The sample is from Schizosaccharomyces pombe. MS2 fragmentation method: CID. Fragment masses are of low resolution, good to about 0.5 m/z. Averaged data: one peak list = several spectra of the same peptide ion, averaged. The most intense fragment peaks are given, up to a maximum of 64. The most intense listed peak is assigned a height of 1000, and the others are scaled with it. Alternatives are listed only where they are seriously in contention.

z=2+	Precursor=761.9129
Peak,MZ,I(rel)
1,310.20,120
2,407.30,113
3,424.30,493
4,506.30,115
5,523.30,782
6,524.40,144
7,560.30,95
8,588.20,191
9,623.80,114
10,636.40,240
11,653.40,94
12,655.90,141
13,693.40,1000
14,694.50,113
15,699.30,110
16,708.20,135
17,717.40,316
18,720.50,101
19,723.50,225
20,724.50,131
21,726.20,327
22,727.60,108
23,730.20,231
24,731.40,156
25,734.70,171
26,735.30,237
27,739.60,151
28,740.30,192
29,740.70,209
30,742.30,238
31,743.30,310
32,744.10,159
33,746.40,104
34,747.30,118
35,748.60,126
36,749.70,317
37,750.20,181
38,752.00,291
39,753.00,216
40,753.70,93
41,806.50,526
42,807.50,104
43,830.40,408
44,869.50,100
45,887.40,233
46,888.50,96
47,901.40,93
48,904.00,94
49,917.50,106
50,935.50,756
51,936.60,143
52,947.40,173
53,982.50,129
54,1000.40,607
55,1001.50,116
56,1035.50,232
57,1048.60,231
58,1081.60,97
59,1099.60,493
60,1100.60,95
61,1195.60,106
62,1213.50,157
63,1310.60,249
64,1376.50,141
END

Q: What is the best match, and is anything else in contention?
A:
1) VLDM[+15.9949]IELGIVNYK, probability 99%

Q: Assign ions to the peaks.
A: 693.40 is y6, 523.30 is y4, 935.50 is y8, 1000.40 is b9, 806.50 is y7, 424.30 is y3, 1099.60 is b10, 830.40 is b7, 717.40 is b6, 1310.60 is y11, 636.40 is y5, 887.40 is b8, 1048.60 is y9, 588.20 is b5, 1213.50 is b11, 524.40 is y4+i, 936.60 is y8+i, 655.90 is y11²⁺, 982.50 is b9-H2O, 310.20 is y2 or b3-H2O, 1001.50 is b9+i, 506.30 is y4-NH3, 694.50 is y6+i, 699.30 is b6-H2O, 1195.60 is y10, 917.50 is y8-H2O, 807.50 is y7+i, 869.50 is b8-H2O, 1081.60 is b10-H2O, 888.50 is b8+i, 560.30 is a5, 1100.60 is b10+i

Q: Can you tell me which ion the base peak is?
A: The signal at m/z 693.40 corresponds to y6, namely the last 6 residues (GIVNYK), charge 1+.